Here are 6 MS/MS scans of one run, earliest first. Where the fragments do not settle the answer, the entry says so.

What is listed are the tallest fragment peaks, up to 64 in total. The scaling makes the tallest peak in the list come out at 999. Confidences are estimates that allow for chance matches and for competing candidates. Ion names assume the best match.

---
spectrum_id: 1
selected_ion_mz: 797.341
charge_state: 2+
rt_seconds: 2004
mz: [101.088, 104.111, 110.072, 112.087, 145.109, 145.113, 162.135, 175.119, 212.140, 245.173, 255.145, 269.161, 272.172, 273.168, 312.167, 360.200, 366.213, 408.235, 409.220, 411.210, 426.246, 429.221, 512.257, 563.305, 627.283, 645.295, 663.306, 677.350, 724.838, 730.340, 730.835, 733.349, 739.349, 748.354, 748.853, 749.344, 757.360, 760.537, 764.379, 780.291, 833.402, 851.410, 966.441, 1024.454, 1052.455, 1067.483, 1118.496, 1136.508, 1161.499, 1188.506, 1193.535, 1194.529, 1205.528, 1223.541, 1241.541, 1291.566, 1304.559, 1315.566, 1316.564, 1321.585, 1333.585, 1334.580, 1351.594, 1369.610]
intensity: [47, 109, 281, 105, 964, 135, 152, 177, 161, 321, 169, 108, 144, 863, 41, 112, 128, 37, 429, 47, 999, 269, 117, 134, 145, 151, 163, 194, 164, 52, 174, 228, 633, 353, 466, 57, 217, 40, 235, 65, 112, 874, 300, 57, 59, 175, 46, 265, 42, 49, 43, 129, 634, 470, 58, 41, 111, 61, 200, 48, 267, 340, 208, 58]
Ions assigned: 110.07 imm H | 112.09 imm R-NH3 | 145.11 intact tag | 175.12 y1 | 245.17 a1 | 255.15 y2-NH3 | 272.17 y2 | 273.17 b1 | 312.17 y3-NH3 | 360.20 b2 | 408.24 y4-H2O | 409.22 y4-NH3 | 426.25 y4 | 429.22 b3-H3PO4 | 563.31 y5 | 645.30 b5-H3PO4 | 677.35 y7 | 748.35 prec-H3PO4²⁺ | 748.85 prec-H3PO4²⁺ iso1 | 764.38 y8 | 833.40 y9-H2O | 851.41 y9 | 966.44 y10 | 1067.48 y11 | 1136.51 y12-H3PO4 | 1223.54 y13-H3PO4 | 1321.59 b13-H3PO4
Best match: (itraq4)-QSS(ph)TDSSGGHPGPR
Confidence: fairly confident
Modifications: an iTRAQ 4-plex tag on the N-terminus and phosphorylation on S3 | Formula: C57[13C]3H97N21[15N]O27P | Cleavages seen: 11 of 13 | Protein's organism: Mus musculus | Observed mass: 1592.667 Da

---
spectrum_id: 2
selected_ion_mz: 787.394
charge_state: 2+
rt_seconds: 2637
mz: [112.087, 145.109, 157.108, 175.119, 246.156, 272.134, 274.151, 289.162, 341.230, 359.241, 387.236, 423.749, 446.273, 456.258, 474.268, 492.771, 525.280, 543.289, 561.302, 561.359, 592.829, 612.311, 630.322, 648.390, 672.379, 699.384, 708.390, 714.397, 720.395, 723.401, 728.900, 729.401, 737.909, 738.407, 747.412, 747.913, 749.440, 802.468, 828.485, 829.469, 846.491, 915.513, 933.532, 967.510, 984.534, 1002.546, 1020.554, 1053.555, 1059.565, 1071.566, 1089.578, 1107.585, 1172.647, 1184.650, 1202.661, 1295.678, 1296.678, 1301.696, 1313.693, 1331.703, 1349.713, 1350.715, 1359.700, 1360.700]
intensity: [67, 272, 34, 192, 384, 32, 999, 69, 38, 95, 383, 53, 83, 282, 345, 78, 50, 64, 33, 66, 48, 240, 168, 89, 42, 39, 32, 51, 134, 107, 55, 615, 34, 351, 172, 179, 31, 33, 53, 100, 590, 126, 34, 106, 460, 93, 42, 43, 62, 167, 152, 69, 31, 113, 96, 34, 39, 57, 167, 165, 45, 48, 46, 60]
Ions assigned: 112.09 imm R-NH3 | 145.11 intact tag | 157.11 y1-H2O | 175.12 y1 | 246.16 a1 | 272.13 y2-NH3 | 274.15 b1 | 289.16 y2 | 359.24 a2 | 387.24 b2 | 423.75 y6²⁺ | 446.27 a3 | 456.26 b3-H2O | 474.27 b3 | 543.29 b4-H2O | 561.30 b4 | 561.36 y3 | 630.32 b5-H3PO4 | 648.39 y4 | 672.38 int. PTSK(itraq4)N | 738.41 prec-H3PO4²⁺ | 749.44 y5 | 828.49 y6-H2O | 829.47 y6-NH3 | 846.49 y6 | 915.51 y7-H3PO4 | 1002.55 y8-H3PO4 | 1089.58 y9-H3PO4 | 1202.66 y10-H3PO4 | 1301.70 b10-H3PO4
Best match: (itraq4)-EISSS(ph)PTSK(itraq4)NR
Confidence: confident
Modifications: an iTRAQ 4-plex tag on the N-terminus, phosphorylation on S5 and an iTRAQ 4-plex tag on K9 | Formula: C56[13C]6H109N18[15N]2O25P | Cleavages seen: 10 of 10 | Protein's organism: Mus musculus | Observed mass: 1572.773 Da

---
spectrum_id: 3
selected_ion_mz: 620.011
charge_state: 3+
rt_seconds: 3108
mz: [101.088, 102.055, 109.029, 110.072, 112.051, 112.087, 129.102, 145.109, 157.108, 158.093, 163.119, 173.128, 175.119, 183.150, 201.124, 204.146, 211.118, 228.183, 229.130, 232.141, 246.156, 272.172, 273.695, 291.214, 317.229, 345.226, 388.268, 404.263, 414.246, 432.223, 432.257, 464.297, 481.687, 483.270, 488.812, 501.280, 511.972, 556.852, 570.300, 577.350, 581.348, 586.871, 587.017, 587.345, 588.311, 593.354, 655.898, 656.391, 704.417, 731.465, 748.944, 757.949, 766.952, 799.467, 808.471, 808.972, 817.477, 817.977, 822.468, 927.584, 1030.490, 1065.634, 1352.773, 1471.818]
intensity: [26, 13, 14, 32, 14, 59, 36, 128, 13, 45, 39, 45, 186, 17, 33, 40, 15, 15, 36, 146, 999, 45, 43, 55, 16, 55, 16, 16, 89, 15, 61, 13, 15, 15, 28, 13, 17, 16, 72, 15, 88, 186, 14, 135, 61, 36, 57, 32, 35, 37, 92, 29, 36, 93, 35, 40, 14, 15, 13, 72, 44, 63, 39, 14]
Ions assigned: 112.09 imm R-NH3 | 145.11 intact tag | 157.11 y1-H2O | 158.09 y1-NH3 | 173.13 int. LS-CO | 175.12 y1 | 201.12 int. LS | 204.15 a1 | 229.13 y2-NH3 | 232.14 b1 | 246.16 y2 | 317.23 a2 | 345.23 b2 | 404.26 a3 | 414.25 b3-H2O | 432.22 y4 | 432.26 b3 | 488.81 y6²⁺ | 501.28 b4-H2O | 586.87 y8²⁺ | 587.35 prec-H3PO4³⁺ | 588.31 b5-H3PO4 | 704.42 y5 | 731.47 int. K(itraq4)K(itraq4)AD | 757.95 b11-H3PO4²⁺ | 927.58 int. PVK(itraq4)K(itraq4)AD
Best match: (itraq4)-SLSSS(ph)PVK(itraq4)K(itraq4)ADAR
Confidence: leaning
Runners-up: (itraq4)-SLSS(ph)SPVK(itraq4)K(itraq4)ADAR, doubtful
Protein's organism: Mus musculus | Observed mass: 1857.011 Da

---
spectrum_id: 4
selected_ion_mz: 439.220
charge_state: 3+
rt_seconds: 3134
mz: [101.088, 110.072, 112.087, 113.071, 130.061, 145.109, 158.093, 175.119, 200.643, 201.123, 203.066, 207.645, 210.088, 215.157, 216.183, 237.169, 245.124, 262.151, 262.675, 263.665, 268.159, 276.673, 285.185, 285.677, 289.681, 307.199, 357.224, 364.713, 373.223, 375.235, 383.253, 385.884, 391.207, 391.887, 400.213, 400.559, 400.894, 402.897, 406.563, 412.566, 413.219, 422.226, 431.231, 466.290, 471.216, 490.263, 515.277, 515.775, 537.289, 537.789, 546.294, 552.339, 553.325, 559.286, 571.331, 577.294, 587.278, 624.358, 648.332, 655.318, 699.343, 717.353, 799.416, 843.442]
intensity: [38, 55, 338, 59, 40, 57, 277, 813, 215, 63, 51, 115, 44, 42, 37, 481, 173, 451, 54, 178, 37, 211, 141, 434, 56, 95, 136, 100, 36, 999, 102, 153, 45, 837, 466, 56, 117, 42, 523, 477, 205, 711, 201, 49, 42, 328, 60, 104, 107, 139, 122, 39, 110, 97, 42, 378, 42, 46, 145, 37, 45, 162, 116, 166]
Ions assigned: 112.09 imm R-NH3 | 145.11 intact tag | 158.09 y1-NH3 | 175.12 y1 | 200.64 b2²⁺ | 201.12 int. LS | 203.07 int. SD | 216.18 a1 | 245.12 y2-NH3 | 262.15 y2 | 285.68 b4-H3PO4²⁺ | 357.22 y3-H2O | 364.71 b6-H3PO4²⁺ | 375.24 y3 | 383.25 b2-NH3 | 406.56 prec-H3PO4³⁺ | 422.23 b7-H3PO4²⁺ | 471.22 b7²⁺ | 490.26 y4 | 559.29 y5-H2O | 577.29 y5 | 648.33 y6 | 717.35 y7-H3PO4 | 843.44 b7-H3PO4
Best match: (itraq4)-VRTS(ph)ASDLSR
Confidence: fairly confident
Runners-up: (itraq4)-VRT(ph)SASDLSR, doubtful
Modifications: an iTRAQ 4-plex tag on the N-terminus and phosphorylation on S4 | Formula: C47[13C]3H91N17[15N]O21P | Cleavages seen: 7 of 9 | Protein's organism: Mus musculus | Observed mass: 1314.638 Da

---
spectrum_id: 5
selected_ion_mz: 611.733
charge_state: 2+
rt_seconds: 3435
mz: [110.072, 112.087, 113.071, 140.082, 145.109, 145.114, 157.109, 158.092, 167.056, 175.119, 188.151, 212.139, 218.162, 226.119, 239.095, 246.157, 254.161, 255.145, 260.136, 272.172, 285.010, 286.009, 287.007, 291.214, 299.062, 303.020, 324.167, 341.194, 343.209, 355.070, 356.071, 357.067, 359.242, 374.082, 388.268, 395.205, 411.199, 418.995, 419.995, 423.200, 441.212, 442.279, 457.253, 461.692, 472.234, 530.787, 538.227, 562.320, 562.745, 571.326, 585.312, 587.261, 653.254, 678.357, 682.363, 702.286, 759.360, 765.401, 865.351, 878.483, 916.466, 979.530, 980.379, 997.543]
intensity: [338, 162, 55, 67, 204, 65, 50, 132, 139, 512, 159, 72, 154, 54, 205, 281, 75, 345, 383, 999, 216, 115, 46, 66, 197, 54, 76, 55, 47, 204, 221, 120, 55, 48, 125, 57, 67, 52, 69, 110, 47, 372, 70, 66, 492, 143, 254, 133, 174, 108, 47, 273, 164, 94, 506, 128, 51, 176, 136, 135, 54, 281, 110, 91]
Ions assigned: 112.09 imm R-NH3 | 145.11 intact tag | 157.11 y1-H2O | 158.09 y1-NH3 | 175.12 y1 | 254.16 y2-H2O | 255.15 y2-NH3 | 260.14 b1 | 272.17 y2 | 341.19 y3-H3PO4 | 395.21 a2 | 423.20 b2 | 472.23 y4-H3PO4 | 538.23 b3 | 562.75 prec-H3PO4²⁺ | 587.26 y5-H3PO4 | 653.25 b4 | 702.29 y6-H3PO4 | 865.35 y7-H3PO4
Best match: (itraq4)-DYDDMS(ph)PR
Confidence: confident
Modifications: an iTRAQ 4-plex tag on the N-terminus and phosphorylation on S6 | Formula: C44[13C]3H72N12[15N]O21PS | Cleavages seen: 6 of 7 | Protein's organism: Mus musculus | Observed mass: 1221.451 Da

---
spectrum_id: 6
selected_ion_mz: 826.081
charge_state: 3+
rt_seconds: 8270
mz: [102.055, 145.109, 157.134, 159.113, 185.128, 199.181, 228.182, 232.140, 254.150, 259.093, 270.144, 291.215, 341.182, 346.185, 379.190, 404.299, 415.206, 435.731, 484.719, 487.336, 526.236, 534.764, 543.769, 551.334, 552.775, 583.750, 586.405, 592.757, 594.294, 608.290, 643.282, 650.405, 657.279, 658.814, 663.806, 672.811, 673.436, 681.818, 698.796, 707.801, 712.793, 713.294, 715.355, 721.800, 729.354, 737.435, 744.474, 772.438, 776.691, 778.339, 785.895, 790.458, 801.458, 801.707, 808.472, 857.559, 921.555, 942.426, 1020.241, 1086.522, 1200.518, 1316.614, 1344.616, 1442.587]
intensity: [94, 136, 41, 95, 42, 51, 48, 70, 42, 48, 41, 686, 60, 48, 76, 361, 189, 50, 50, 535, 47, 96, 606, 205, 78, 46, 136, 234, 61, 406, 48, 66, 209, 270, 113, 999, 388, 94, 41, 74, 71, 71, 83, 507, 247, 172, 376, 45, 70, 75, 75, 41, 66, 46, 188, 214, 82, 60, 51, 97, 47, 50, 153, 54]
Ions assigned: 102.06 imm E | 145.11 intact tag | 157.13 int. LA-CO | 185.13 int. LA | 232.14 b1 | 259.09 int. EE | 291.22 y1 | 346.19 b2 | 379.19 b6-H3PO4²⁺ | 404.30 y2 | 415.21 b3-H3PO4 | 435.73 b7-H3PO4²⁺ | 484.72 b7²⁺ | 487.34 y3-CH4SO | 526.24 b8-H2O²⁺ | 543.77 b9-H3PO4²⁺ | 551.33 y3 | 583.75 b9-H2O²⁺ | 586.41 y4-CH4SO | 592.76 b9²⁺ | 608.29 b10-H3PO4²⁺ | 650.41 y4 | 657.28 b10²⁺ | 672.81 b11-H3PO4²⁺ | 673.44 y5-CH4SO | 712.79 b11-H2O²⁺ | 713.29 b11-H2O²⁺ iso1 | 721.80 b11²⁺ | 729.35 b12-H3PO4²⁺ | 737.44 y5 | 744.47 y6-CH4SO | 778.34 b12²⁺ | 785.90 b13-H3PO4²⁺ | 790.46 y6-H2O | 808.47 y6 | 857.56 y7-CH4SO | 921.56 y7 | 1086.52 b9-H3PO4 | 1344.62 b11-H3PO4 | 1442.59 b11
Best match: (itraq4)-SNS(ph)GRELTDEEILASVM(ox)IK(itraq4)
Confidence: confident
Modifications: an iTRAQ 4-plex tag on the N-terminus, phosphorylation on S3, oxidation on M17 and an iTRAQ 4-plex tag on K19 | Formula: C95[13C]6H175N26[15N]2O39PS | Cleavages seen: 13 of 18 | Protein's organism: Mus musculus | Observed mass: 2475.221 Da

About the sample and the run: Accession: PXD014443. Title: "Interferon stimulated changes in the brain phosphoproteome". Sample organism: Mus musculus. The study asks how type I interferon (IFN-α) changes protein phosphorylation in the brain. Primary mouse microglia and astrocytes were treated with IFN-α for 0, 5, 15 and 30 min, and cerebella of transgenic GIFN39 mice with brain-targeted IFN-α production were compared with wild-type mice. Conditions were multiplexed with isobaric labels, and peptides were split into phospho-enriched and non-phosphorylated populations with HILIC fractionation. Sample details: material: primary astrocytes; extract: singly phosphorylated peptides; fraction: 2. For digestion, trypsin was used. Measurements were performed with Q Exactive as the instrument.